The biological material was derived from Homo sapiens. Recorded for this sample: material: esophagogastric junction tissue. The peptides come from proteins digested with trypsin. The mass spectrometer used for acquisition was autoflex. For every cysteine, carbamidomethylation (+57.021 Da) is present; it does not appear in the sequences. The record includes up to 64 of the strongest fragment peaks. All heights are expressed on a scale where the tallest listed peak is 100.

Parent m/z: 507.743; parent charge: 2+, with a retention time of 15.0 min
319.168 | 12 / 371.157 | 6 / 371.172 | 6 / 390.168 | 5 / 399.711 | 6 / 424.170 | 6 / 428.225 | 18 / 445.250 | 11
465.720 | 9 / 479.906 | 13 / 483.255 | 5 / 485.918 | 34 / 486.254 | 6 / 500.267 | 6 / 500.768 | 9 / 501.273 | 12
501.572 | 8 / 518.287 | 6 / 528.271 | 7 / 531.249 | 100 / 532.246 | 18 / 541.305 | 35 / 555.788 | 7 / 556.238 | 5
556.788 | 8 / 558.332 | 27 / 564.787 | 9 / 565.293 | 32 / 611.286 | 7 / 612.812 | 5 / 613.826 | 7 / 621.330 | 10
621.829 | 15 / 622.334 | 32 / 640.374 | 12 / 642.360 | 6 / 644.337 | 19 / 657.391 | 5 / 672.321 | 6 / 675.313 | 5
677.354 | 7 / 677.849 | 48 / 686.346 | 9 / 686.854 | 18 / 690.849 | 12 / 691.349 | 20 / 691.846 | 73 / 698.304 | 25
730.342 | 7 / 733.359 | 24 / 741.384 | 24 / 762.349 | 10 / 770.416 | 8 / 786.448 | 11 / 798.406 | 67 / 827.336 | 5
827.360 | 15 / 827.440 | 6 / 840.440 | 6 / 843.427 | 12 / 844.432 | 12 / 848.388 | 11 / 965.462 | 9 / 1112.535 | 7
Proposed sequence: SEGPLPDSGR
Match confidence: high, 99%
Alternatives: none in contention
Mods: none | Formula: C41H67N13O17 | Theoretical neutral mass: 1013.4778 Da | Matched intensity: 23% | Protein: Angiotensin-converting enzyme (ACE, P12821) | Position in protein: 1233-1242 | Protein's organism: Homo sapiens | Precursor neutral mass: 1013.471 Da
Ions assigned: 531.249 [y5]; 798.406 [y8]; 741.384 [y7]; 644.337 [y6]; 319.168 [y3]; 371.157 [b4]; 399.711 [y8++]
Probably co-isolated: M(ox)ELERPGGNEITR, 3+, precursor 506.58. Ions: 390.168 [b3]; 518.287 [y4]; 675.313 [b5]; 843.427 [y8]